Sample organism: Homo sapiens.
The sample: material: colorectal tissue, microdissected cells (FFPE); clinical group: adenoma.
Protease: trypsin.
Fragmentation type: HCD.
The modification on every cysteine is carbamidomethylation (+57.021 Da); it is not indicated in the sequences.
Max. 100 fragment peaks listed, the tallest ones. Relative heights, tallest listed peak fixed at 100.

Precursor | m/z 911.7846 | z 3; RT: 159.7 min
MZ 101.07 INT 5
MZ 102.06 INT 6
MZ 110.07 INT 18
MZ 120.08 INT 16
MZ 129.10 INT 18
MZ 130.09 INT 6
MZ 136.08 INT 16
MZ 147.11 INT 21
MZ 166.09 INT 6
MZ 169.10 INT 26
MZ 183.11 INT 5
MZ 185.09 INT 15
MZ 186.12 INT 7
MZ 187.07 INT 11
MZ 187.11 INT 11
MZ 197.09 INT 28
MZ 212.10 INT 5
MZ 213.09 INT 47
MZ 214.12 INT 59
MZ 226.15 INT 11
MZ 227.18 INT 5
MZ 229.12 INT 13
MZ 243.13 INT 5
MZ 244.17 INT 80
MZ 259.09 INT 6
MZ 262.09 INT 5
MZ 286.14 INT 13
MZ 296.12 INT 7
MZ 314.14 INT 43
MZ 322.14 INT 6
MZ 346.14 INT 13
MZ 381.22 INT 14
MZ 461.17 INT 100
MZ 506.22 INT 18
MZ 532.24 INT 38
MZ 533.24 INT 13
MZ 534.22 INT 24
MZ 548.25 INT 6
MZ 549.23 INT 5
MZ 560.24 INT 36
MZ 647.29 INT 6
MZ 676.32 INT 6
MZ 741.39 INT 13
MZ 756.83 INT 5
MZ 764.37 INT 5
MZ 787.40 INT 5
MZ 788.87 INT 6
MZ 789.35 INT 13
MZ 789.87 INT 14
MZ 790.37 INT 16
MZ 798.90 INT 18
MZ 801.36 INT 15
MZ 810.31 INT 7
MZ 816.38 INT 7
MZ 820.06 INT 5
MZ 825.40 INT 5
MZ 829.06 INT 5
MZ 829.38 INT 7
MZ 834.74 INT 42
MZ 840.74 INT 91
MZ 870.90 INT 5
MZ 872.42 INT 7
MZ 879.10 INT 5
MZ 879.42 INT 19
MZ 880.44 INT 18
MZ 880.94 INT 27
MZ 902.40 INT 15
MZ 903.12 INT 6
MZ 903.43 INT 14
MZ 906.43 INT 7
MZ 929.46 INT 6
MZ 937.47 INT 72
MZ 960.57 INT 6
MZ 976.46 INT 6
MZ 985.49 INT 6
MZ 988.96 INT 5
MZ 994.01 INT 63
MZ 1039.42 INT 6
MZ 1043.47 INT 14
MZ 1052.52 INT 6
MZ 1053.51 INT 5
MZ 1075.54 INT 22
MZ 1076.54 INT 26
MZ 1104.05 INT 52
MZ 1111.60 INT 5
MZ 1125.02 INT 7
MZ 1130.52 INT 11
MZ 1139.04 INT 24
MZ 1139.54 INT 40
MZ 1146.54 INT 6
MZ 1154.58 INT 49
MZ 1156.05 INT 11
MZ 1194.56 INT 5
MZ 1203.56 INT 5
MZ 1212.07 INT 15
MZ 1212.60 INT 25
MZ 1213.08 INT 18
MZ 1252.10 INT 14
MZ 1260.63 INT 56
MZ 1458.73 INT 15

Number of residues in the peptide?
Its length is 23 residues.

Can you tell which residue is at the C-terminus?
Lysine (K)

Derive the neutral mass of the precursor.
Computed: 2732.332 Da. Method: (m/z − 1.00728) × 3.

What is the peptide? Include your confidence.
VNPDTGYINYDQLEENARLFHPK
Est. probability: 0.99
Other candidates: none in contention

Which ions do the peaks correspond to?
101.07 = Q immonium, 102.06 = E immonium, 110.07 = H immonium, 120.08 = F immonium, 129.10 = y1-H2O, 130.09 = y1-NH3, 136.08 = Y immonium, 147.11 = y1, 186.12 = a2, 197.09 = b2-NH3, 214.12 = b2, 226.15 = y2-H2O, 244.17 = y2, 296.12 = PDT-H2O internal, 314.14 = PDT internal, 322.14 = TGY internal, 381.22 = y3, 506.22 = INYD internal, 534.22 = PDTGY internal, 741.39 = y12++, 798.90 = y13++, 840.74 = y21+++, 880.44 = y14++, 880.94 = y14++ isotope, 937.47 = y15++, 985.49 = y16-NH3++, 994.01 = y16++, 1075.54 = y17++, 1104.05 = y18++, 1111.60 = y9, 1154.58 = y19++, 1203.56 = y20-NH3++, 1212.07 = y20++, 1252.10 = y21-NH3++, 1260.63 = y21++